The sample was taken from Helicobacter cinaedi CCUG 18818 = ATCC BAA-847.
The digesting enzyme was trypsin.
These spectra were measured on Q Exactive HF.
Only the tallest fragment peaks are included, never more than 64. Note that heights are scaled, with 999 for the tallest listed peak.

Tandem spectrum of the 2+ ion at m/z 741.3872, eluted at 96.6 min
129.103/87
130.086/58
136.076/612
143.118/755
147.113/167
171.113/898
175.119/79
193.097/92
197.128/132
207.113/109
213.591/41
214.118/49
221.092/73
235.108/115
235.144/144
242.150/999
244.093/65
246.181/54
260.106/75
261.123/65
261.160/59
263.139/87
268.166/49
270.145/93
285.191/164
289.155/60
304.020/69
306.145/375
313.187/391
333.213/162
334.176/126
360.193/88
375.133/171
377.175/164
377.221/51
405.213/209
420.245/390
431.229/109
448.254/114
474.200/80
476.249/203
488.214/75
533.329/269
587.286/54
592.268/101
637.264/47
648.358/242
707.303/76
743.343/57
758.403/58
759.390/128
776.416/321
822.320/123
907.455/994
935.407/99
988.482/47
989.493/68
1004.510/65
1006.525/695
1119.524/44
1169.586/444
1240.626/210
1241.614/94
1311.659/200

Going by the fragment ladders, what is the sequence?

Taking the precursor at m/z 741.3872 with its charge of 2+, we get a neutral mass of 1480.760 Da.

The y ladder begins at 19.018 (water plus a proton) and is read from the C-terminus:
y1 147.113: +128.095 = K
y2 246.181: +99.068 = V
y3 333.213: +87.032 = S
y4 420.245: +87.032 = S
y5 533.329: +113.084 = L/I
y6 648.358: +115.029 = D
y7 776.416: +128.058 = Q
y8 907.455: +131.039 = M
y9 1006.525: +99.070 = V
y10 1169.586: +163.061 = Y
y11 1240.626: +71.040 = A
y12 1311.659: +71.033 = A
Between the last y ion and the whole peptide (MH+): 170.11 = a gap that fits A + V, or G + L/I (order open)

b ions: N-terminus first, starting mass one proton (1.007):
b2 171.113: +170.106 = a gap that fits A + V, or G + L/I (order open)
b3 242.150: +71.037 = A
b4 313.187: +71.037 = A
b5 476.249: +163.062 = Y

The steps fix (170.106 Da)AAYVMQDLSSVK, where a mass stands for residues that they leave open. Leu and Ile weigh the same, so both are written L.

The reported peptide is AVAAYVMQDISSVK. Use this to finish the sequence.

AV accounts for the 170.106 gap (calc. 170.106).
Total: 1480.760 Da calculated, 1480.760 Da from the precursor.

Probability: 99%
Identified fragments:
ion	m/z
b3	242.150
y8	907.455
b2	171.113
a2	143.118
y9	1006.525
immonium Y	136.076
y10	1169.586
b4	313.187
y4	420.245
int AAY	306.145
y7	776.416
y5	533.329
y6	648.358
y11	1240.626
int VAAY	405.213
b5	476.249
y12	1311.659
int MQD	375.133
y1	147.113
a4	285.191
y3	333.213
int YV-28	235.144
y7-17	759.390
int AYV	334.176
int AY	235.108
a5	448.254
int AY-28	207.113
int YV	263.139
y1-18	129.103
int VMQD	474.200
int MQ	260.106
int MQDI	488.214
y9-17	989.493
int QD	244.093
y1-17	130.086
y7-18	758.403
y2	246.181
Apparently also in the isolation window: IKNSPSDYVVLAIDDSNTDR (3+), giving y1 175.119, y5 592.268, y7 822.320, y8 935.407, b9 1004.510, y10 1119.524